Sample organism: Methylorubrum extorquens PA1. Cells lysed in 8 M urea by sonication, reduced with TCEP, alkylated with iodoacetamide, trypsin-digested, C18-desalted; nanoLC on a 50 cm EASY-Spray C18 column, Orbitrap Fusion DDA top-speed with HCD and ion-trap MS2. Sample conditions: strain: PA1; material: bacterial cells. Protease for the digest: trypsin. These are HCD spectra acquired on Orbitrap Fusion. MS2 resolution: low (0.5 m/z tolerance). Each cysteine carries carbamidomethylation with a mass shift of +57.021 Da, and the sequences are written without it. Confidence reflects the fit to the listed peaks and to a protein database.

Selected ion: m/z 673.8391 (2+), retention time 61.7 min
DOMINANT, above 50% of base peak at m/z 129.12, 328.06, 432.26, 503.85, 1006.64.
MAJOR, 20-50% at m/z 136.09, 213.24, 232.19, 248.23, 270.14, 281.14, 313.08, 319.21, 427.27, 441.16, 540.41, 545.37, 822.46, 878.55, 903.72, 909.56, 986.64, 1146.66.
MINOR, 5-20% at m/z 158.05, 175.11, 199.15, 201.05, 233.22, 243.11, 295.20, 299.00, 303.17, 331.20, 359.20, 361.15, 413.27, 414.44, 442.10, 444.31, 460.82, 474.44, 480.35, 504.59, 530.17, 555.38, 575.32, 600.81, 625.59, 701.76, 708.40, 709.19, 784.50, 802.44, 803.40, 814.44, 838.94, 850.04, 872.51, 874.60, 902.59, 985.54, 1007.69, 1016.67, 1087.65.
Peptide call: (-17.03)-QGTAPSNYIISGR (confidence 99%)
Calculated mass: 1345.6626 Da; Error: +0.8 ppm; Matched intensity: 33%; Protein match: UTP--glucose-1-phosphate uridylyltransferase (galU, A0A2N9AP30); Protein's organism: Methylorubrum extorquens; Residues whose order the peaks leave open: Q1-T3
Interpreted peaks: y1 175.11, y2 232.19, y3 319.21, y4 432.26, y5 545.37, y6 708.40, y7 822.46, y8 909.56, y9 1006.64, y9 2+ 503.85, b3 270.14, b8 802.44, imm. Y 136.09, y9 isotope 1007.69